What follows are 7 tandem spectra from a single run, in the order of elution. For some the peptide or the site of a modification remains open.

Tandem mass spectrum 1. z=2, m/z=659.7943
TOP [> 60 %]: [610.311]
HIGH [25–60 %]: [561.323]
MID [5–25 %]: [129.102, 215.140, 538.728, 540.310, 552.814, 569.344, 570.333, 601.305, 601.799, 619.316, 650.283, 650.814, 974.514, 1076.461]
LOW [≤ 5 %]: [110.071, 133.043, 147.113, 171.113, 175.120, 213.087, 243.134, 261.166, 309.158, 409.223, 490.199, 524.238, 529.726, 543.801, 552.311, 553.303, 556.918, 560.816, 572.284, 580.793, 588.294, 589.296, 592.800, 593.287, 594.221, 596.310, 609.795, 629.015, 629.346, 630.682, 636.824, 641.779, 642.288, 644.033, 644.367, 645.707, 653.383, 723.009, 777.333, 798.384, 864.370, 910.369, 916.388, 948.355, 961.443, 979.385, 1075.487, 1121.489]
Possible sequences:
* LEPDSEDDDRK (0.90)
Fragment ions:
129.102,y1-H2O
147.113,y1
215.140,a2
243.134,b2
490.199,y8(2+)
524.238,b5-H2O
529.726,y9-H2O(2+)
538.728,y9(2+)
777.333,y6
864.370,y7
979.385,y8
1076.461,y9

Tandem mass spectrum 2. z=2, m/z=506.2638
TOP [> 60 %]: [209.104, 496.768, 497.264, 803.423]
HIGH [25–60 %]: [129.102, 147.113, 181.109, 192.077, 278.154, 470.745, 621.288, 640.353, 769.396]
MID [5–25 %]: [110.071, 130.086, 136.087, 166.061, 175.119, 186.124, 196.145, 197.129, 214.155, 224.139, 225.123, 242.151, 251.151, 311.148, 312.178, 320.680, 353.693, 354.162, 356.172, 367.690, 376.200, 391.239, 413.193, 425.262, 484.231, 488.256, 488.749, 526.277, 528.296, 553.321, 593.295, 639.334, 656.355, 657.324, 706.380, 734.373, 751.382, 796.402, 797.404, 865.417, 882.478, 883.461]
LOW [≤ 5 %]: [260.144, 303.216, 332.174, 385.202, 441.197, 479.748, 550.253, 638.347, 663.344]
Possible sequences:
* AHFQHLMK (0.99)
Fragment ions:
110.071,H immonium
129.102,y1-H2O
130.086,y1-NH3
147.113,y1
181.109,a2
209.104,b2
251.151,int(HL)
260.144,y2-H2O
278.154,y2
311.148,b5(2+)
356.172,b3
367.690,b6(2+)
391.239,y3
413.193,int(HFQ)
470.745,y7(2+)
484.231,b4
526.277,int(FQHL)
528.296,y4
550.253,int(HFQH)
593.295,a5
621.288,b5
639.334,y5-NH3
656.355,y5
706.380,a6
734.373,b6
803.423,y6
865.417,b7
Likely co-fragmented peptide: QLESQLHR, 2+, precursor 505.77. Ions: y1 175.119, b2 242.151, y2 312.178, y3 425.262, y4 553.321, y5 640.353, y6 769.396, y7 882.478

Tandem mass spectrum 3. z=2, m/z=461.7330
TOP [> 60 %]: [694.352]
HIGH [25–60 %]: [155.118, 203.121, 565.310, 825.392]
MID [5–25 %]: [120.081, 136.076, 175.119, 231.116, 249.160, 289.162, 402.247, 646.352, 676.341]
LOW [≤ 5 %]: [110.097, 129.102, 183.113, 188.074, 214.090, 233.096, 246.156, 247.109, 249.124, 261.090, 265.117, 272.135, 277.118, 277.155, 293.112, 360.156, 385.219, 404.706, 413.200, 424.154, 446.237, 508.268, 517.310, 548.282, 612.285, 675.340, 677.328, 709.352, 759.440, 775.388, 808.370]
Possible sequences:
* FESLAEAR (0.90)
Fragment ions:
120.081,F immonium
175.119,y1
246.156,y2
249.124,a2
277.118,b2
446.237,y4
646.352,y6
775.388,y7

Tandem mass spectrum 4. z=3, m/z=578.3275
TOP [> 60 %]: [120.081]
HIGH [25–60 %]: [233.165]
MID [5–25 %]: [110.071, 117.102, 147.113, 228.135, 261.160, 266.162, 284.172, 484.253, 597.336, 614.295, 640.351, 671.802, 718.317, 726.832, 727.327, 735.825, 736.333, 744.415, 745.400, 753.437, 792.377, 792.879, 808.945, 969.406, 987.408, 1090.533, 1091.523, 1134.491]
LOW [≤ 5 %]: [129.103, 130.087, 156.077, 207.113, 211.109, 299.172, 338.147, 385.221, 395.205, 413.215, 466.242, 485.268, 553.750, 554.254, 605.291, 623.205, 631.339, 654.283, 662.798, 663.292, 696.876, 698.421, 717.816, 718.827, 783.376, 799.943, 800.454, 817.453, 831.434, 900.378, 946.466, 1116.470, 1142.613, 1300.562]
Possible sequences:
* VQLLHTQNTSLIHTK (0.80)
* VQLLHTQNTSLITHK (0.05)
Two adjacent residues could be the other way round.
Fragment ions under the best match:
110.071,H immonium
129.103,y1-H2O
130.087,y1-NH3
147.113,y1
211.109,b2-NH3
228.135,b2
385.221,y3
631.339,y11-H2O(2+)
640.351,y11(2+)
696.876,y12(2+)
698.421,y6
744.415,y13-H2O(2+)
753.437,y13(2+)
808.945,y14-NH3(2+)
817.453,y14(2+)
1142.613,y10
Likely co-fragmented peptide: FLQDHGSDSFLAEHK, 3+, precursor 577.61. Ions: b2 261.160, y2 284.172, y3 413.215, y4 484.253, y5 597.336, y7 831.434, y8 946.466, b10 1134.491

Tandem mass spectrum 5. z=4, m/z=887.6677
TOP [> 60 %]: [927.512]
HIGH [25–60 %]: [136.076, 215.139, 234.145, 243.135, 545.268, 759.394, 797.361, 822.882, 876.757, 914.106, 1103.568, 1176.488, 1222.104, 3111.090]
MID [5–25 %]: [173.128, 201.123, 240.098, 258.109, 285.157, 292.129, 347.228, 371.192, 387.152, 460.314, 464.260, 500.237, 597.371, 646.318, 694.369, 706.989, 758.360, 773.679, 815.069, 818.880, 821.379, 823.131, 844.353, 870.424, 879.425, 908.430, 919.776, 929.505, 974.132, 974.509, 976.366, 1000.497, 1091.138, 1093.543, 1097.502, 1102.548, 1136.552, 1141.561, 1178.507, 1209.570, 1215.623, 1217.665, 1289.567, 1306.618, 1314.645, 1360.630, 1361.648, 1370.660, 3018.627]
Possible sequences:
* LEQEEYQGEGISWHNIDYTDNVGC[Carbamidomethyl]IHLISK (0.90)
Fragment ions:
136.076,Y immonium
215.139,a2
234.145,y2
243.135,b2
347.228,y3
371.192,b3
387.152,int(EQE)
460.314,y4
464.260,y8(2+)
500.237,b4
597.371,y5
876.757,y23(3+)
927.512,y8
1136.552,y19(2+)
1314.645,y23(2+)

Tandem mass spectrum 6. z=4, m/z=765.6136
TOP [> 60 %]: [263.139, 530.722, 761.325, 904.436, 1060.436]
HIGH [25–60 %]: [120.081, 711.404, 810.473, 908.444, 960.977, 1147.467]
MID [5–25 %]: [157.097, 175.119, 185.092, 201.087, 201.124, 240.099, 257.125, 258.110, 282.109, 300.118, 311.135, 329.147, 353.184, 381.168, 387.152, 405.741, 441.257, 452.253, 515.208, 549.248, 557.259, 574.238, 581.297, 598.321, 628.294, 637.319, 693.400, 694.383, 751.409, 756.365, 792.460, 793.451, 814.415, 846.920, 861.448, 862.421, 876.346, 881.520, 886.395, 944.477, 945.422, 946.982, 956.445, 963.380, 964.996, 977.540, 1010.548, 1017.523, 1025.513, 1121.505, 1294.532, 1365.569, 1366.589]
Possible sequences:
* QQLVELVAEQADLEQAFSPSDPDC[Carbamidomethyl]VDR (0.99)
Fragment ions:
120.081,F immonium
157.097,int(SP-CO)
175.119,y1
185.092,int(SP)
201.087,int(AE)
240.099,b2-NH3
257.125,b2
258.110,int(EQ)
282.109,int(PSD-H2O)
300.118,int(PSD)
311.135,int(AEQ-H2O)
329.147,int(AEQ)
353.184,b3-NH3
381.168,y6(2+)
387.152,int(SPSD)
452.253,b4-NH3
530.722,y9(2+)
549.248,y4
574.238,y10(2+)
581.297,b5-NH3
598.321,b5
693.400,b6-H2O
694.383,b6-NH3
711.404,b6
761.325,y6
792.460,b7-H2O
793.451,b7-NH3
810.473,b7
876.346,y7
881.520,b8
963.380,y8
1010.548,b9
1060.436,y9
1147.467,y10
1294.532,y11
1365.569,y12

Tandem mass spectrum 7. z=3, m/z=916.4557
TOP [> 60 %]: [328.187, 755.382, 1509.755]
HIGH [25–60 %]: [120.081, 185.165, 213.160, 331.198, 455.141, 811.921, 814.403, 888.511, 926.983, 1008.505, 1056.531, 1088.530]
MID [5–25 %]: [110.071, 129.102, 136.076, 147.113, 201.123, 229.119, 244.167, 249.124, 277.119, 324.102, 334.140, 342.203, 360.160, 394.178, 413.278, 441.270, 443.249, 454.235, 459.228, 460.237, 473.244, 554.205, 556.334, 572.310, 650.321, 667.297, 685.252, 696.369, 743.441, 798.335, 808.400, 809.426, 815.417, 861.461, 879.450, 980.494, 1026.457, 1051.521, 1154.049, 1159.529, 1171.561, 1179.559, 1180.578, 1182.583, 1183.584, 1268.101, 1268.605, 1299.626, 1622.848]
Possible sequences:
* VLDLMC[Carbamidomethyl]YMVLPIQDGGKPQEEPSK (0.99)
Fragment ions:
129.102,y1-H2O
136.076,Y immonium
147.113,y1
185.165,a2
201.123,int(LD-CO)
213.160,b2
229.119,int(LD)
324.102,int(C[Carbamidomethyl]Y)
328.187,b3
331.198,y3
342.203,int(LDL)
360.160,int(DLM)
394.178,int(YMV)
413.278,a4
441.270,b4
455.141,int(MC[Carbamidomethyl]Y)
460.237,y4
473.244,int(LDLM)
572.310,b5
650.321,y12(2+)
755.382,y14(2+)
811.921,y15(2+)
814.403,y7
861.461,y16(2+)
926.983,y17(2+)
1008.505,y18(2+)
1026.457,b8
1056.531,y10
1088.530,y19(2+)
1154.049,y20(2+)
1171.561,y11
1268.101,y22(2+)
1268.605,y22(2+)+i
1299.626,y12
1509.755,y14
1622.848,y15

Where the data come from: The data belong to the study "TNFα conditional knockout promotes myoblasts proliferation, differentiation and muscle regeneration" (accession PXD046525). The sample material stems from Mus musculus. Experimental condition: material: primary myoblasts; genotype: floxed control (Tnf flox); time: 2 days differentiation; extract: nuclear protein fraction. Protein cleavage by trypsin. Note that the data were acquired on Orbitrap Exploris 480 with HCD fragmentation.